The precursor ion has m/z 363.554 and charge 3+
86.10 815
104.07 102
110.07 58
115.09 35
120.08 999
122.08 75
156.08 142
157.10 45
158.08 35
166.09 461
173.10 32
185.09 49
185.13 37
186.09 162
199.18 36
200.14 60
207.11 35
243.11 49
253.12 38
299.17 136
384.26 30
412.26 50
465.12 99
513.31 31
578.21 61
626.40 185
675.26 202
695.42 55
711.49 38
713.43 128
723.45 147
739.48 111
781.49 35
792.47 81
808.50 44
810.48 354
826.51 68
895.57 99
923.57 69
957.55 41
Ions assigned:
120.08 → imm(F)
86.10 → imm(L/I)
166.09 → y1
626.40 → b5
739.48 → b6
895.57 → a8
923.57 → b8
185.09 → internal PS
157.10 → internal PS-CO
957.55 → y8-H2O
711.49 → a6
253.12 → y2
199.18 → a2
513.31 → internal LRKD
What it could be: {"ILRKDIPSF": 0.95}
Modifications: none
Elemental formula: C51H85N13O13
Calculated mass: 1087.6390 Da
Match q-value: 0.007
Source protein: 26S proteasome non-ATPase regulatory subunit 8 (PSMD8, P48556)
Species: Homo sapiens
Observed mass: 1087.640 Da
Residues whose order the peaks leave open: I1-D5

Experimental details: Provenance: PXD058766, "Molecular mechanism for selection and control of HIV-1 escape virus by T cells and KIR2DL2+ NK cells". The study's record names Homo sapiens and Human immunodeficiency virus 1. Conditions of this sample: strain: CD4.221-C*12:02; material: B lymphoblastoid cells; treatment: HIV-1 NL4-3 PolV472A infection; genotype: virus Pol V472A mutant; time: 3 days post infection; extract: HLA class I peptides (W6/32 immunoprecipitation); fraction: odd fraction pool. Peptides analyzed as is, no protease digest. Data were collected on Q Exactive HF.